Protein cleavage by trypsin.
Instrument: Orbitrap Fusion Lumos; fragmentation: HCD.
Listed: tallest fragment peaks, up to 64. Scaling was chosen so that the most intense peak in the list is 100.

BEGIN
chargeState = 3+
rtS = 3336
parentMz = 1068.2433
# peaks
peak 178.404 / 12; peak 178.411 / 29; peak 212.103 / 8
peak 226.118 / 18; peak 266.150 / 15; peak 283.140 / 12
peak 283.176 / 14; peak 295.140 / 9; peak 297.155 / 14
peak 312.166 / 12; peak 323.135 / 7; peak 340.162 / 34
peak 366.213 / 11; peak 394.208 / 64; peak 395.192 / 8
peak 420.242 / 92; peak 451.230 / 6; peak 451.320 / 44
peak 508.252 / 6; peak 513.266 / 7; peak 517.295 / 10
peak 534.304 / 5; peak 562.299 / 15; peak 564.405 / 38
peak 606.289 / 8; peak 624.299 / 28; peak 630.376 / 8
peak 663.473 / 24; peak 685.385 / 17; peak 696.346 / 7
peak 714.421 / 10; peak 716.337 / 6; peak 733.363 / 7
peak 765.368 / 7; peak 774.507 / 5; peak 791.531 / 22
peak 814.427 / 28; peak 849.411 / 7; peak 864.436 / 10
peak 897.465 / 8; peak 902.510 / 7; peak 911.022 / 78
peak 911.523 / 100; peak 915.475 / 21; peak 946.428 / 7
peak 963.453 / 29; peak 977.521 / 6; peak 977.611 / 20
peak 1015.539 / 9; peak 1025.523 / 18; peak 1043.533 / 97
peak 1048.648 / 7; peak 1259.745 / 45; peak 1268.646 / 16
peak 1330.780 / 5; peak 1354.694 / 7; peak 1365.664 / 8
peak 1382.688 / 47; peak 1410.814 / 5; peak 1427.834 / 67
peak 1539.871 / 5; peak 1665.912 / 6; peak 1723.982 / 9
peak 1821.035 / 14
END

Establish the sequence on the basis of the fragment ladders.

Precursor (3+) at m/z 1068.2433: neutral mass 3201.708 Da.

Reading from the C-terminal end, the y series starts at water plus a proton (19.018):
y1 451.320: +432.302 = K(+304.21)
y2 564.405: +113.085 = L/I
y3 663.473: +99.068 = V
y4 791.531: +128.058 = Q
y5 977.611: +186.080 = W
y6 1048.648: +71.037 = A
y8 1259.745: +211.097 = a gap consistent with N + P
y9 1330.780: +71.035 = A
y10 1427.834: +97.054 = P
y(n) 1723.982: +296.148 = a stretch of undetermined residues
y(n) 1821.035: +97.053 = P
MH+ - last y ion: 1381.68 = a stretch of undetermined residues

b-ion series, N-terminus onward, starting at 1.007 (a proton):
b1 420.242: +419.235 = D with the terminal +304.21
b2 517.295: +97.053 = P
b4 685.385: +168.090 = a gap consistent with A + P
b5 814.427: +129.042 = E
b6 915.475: +101.048 = T
b7 1043.533: +128.058 = Q
b9 1268.646: +225.113 = a gap consistent with P + Q
b10 1382.688: +114.042 = N

From these steps alone: [TMTpro]-DP[168.090 Da]ETQ[225.113 Da]NP[296.148 Da]PA[211.097 Da]AWQVLK[TMTpro]. I and L are not distinguished.

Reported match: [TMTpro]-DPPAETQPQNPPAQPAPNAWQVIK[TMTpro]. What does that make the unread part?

168.090: PA, 168.090 by calculation
225.113: PQ, 225.111 by calculation
296.148: PAQ, 296.148 by calculation
211.097: PN, 211.096 by calculation
The whole peptide comes to 3201.707 Da, against 3201.708 measured.

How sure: 99%
Peak labels: 911.523 y_14 2+ isotope | 1043.533 b_7 | 420.242 b_1 | 911.022 y_14 2+ | 1427.834 y_10 | 394.208 internal PPAQ | 1382.688 b_10 | 1259.745 y_8 | 451.320 y_1 | 564.405 y_2 | 340.162 internal PQN | 814.427 b_5 | 624.299 internal PPAETQ | 663.473 y_3 | 791.531 y_4 | 915.475 b_6 | 977.611 y_5 | 1025.523 b_7-H2O | 226.118 internal QP | 685.385 b_4 | 1268.646 b_9 | 266.150 internal PPA | 562.299 internal PPAQPA | 1821.035 y_14 | 297.155 internal PAQ | 283.140 internal APN | 714.421 y_10 2+ | 517.295 b_2 | 1723.982 y_13 | 1015.539 a_7 | 1365.664 b_10-NH3 | 897.465 b_6-H2O | 630.376 y_8 2+ | 395.192 internal PPAE | 212.103 internal NP | 1354.694 a_10 | 696.346 internal PNAWQV | 902.510 y_14-NH3 2+ | 1048.648 y_6 | 451.230 internal PAPNA | 774.507 y_4-NH3 | 1410.814 y_10-NH3 | 1330.780 y_9